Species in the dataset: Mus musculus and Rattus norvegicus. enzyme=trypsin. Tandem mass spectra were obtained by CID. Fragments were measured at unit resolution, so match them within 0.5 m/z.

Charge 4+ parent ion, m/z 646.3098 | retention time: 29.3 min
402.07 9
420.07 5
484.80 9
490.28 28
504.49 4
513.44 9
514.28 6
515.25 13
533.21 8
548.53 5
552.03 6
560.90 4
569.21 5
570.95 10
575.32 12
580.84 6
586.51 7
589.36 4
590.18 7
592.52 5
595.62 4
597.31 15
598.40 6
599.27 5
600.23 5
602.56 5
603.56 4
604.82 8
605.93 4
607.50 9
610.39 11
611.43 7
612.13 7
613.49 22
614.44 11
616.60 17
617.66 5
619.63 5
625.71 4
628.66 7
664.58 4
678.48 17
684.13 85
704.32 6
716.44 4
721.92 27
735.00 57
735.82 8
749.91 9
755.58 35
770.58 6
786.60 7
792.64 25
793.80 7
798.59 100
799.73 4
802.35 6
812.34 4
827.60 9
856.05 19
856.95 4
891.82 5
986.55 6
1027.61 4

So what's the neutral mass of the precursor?
It comes to 2581.210 Da, via (m/z − 1.00728) × 4.

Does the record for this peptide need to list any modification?
The answer is yes: acetylation on the N-terminus and oxidation on M1.

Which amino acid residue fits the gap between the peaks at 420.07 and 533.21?
The observed gap, 113.14, agrees with the residue mass of leucine or isoleucine (L/I), 113.08.

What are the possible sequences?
{"[Acetyl]-M[Oxidation]ETLNGPAGGGAPDTKPQPAGQHHR": 0.99}

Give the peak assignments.
798.59 y_24³⁺ or y_15²⁺
684.13 y_21³⁺
735.00 y_13²⁺
755.58 y_23³⁺
490.28 y_13³⁺
721.92 y_22³⁺
856.05 y_17²⁺
597.31 b_13-H2O²⁺
515.25 b_4-H2O
827.60 y_16²⁺
402.07 b_3-H2O or y_7²⁺
533.21 b_4
704.32 b_6
802.35 y_7
986.55 b_10
420.07 b_3
1027.61 y_9

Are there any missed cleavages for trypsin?
It has none.

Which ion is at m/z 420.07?
The annotation at m/z 420.07 is b_3, which stands for the first 3 residues (MET), charge 1+.

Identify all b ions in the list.
b3, b4, b6 and b10.